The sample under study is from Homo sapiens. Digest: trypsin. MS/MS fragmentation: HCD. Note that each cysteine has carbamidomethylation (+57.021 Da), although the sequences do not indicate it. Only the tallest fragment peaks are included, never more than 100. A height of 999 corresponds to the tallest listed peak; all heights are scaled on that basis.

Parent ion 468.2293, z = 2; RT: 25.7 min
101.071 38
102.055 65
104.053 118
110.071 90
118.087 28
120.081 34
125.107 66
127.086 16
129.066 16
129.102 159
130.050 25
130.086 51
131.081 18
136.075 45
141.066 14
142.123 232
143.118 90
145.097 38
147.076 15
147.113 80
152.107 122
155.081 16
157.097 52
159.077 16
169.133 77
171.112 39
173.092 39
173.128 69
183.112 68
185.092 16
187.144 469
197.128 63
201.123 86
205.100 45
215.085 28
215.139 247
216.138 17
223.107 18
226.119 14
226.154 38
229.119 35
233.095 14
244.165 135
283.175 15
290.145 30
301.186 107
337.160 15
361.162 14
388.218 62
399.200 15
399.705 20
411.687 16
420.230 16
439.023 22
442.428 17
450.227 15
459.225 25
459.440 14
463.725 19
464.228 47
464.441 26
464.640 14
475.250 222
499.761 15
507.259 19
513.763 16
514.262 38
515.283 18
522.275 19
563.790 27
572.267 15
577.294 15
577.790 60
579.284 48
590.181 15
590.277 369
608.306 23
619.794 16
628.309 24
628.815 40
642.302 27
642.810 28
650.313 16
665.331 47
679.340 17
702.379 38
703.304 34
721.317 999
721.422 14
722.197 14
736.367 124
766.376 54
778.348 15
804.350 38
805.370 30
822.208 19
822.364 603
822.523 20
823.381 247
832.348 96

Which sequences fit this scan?
* LTMDSSGPK - 99%

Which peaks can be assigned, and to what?
147.11 → y1
244.17 → y2
301.19 → y3
388.22 → y4
475.25 → y5
590.28 → y6
721.32 → y7
361.16 → y7²⁺
822.36 → y8
411.69 → y8²⁺
215.14 → b2
129.10 → y1-H2O
130.09 → y1-NH3
226.15 → y2-H2O
283.18 → y3-H2O
572.27 → y6-H2O
703.30 → y7-H2O
804.35 → y8-H2O
197.13 → b2-H2O
187.14 → a2
459.23 → precursor-H2O²⁺
127.09 → internal GP-CO
155.08 → internal GP
205.10 → internal TM-CO
215.09 → internal TM-H2O
233.10 → internal TM
104.05 → imm(M)